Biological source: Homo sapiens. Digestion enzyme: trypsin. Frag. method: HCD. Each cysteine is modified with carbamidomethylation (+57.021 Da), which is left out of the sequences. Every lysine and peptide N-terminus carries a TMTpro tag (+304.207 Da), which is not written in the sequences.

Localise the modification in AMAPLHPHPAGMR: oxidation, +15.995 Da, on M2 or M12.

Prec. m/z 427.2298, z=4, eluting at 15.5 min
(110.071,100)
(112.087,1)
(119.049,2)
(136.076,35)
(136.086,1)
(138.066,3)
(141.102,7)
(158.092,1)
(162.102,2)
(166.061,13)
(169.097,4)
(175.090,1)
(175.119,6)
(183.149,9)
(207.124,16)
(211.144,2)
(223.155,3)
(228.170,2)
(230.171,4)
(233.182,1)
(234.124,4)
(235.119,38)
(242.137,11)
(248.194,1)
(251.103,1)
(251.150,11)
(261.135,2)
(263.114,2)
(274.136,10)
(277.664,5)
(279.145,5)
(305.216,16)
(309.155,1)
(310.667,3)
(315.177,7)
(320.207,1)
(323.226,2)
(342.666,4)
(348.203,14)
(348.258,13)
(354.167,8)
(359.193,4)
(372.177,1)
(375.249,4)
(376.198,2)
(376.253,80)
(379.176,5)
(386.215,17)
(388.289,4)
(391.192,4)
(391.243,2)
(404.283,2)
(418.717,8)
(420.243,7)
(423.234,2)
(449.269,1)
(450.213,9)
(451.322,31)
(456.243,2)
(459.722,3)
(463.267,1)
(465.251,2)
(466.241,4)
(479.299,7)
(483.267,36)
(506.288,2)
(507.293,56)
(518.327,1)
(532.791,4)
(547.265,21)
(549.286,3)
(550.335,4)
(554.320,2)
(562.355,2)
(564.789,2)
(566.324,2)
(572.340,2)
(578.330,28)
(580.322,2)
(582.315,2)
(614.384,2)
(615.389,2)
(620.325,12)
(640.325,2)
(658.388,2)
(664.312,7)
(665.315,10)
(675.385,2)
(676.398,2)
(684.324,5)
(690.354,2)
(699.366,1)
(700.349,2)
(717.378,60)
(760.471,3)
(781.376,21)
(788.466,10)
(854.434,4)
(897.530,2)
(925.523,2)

Assigned site M12: AMAPLHPHPAGM(ox)R. Evidence: b2 at 507.293, y5 at 547.265 and b3 at 578.330. Fits M12. Does not fit M2.

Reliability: 99%
Annotation: 110.071 (Imm-H), 112.087 (Imm-R-NH3), 141.102 (int. AP-CO), 158.092 (y1-NH3), 169.097 (int. AP), 175.119 (y1), 183.149 (int. PL-CO), 207.124 (int. HP-CO), 211.144 (int. PL), 223.155 (int. LH-CO), 235.119 (int. HP), 242.137 (y5-CH4SO(2+)), 251.150 (int. LH), 274.136 (y5(2+)), 305.216 (tag ion), 310.667 (y6-CH4SO(2+)), 315.177 (y3-CH4SO), 342.666 (y6(2+)), 348.203 (int. PLH), 348.258 (a1), 359.193 (y7-CH4SO(2+)), 372.177 (int. HPH), 376.253 (b1), 379.176 (y3), 386.215 (y4-CH4SO), 391.192 (y7(2+)), 450.213 (y4), 459.722 (y8(2+)), 463.267 (b6(2+)), 479.299 (a2), 483.267 (y5-CH4SO), 507.293 (b2), 532.791 (y10-CH4SO(2+)), 547.265 (y5), 550.335 (a3), 564.789 (y10(2+)), 578.330 (b3), 580.322 (b8(2+)), 582.315 (int. PLHPH), 620.325 (y6-CH4SO), 675.385 (b4), 684.324 (y6), 717.378 (y7-CH4SO), 760.471 (a5), 781.376 (y7), 788.466 (b5), 854.434 (y8-CH4SO), 897.530 (a6), 925.523 (b6)